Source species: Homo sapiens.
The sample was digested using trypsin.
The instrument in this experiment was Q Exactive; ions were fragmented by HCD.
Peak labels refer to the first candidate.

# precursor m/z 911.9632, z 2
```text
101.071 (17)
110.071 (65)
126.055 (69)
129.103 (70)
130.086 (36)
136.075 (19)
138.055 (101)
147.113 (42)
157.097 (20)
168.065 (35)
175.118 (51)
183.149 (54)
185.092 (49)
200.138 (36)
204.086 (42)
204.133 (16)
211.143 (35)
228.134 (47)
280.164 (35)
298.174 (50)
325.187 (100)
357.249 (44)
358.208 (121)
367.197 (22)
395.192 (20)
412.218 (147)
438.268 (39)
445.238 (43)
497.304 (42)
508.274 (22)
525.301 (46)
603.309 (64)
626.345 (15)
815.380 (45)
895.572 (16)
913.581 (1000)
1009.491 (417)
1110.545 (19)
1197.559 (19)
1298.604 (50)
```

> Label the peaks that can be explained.
147.113 y1, 204.133 y2, 358.208 y4, 445.238 y5, 603.309 y7, 815.380 y9, 1009.491 y11, 1110.545 y12, 1197.559 y13, 1298.604 y14, 185.092 b2, 298.174 b3, 412.218 b4, 525.301 b5, 626.345 b6, 129.103 y1-H2O, 130.086 y1-NH3, 280.164 b3-H2O, 395.192 b4-NH3, 508.274 b5-NH3, 157.097 a2, 497.304 a5, 183.149 int PL-CO, 200.138 int LN-CO, 211.143 int PL, 228.134 int LN, 325.187 int PLN, 438.268 int PLNI

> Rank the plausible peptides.
SPLNITSTPPPDASSPGGK
Posterior probability: 99%

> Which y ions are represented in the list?
y1, y2, y4, y5, y7, y9, y11, y12, y13 and y14.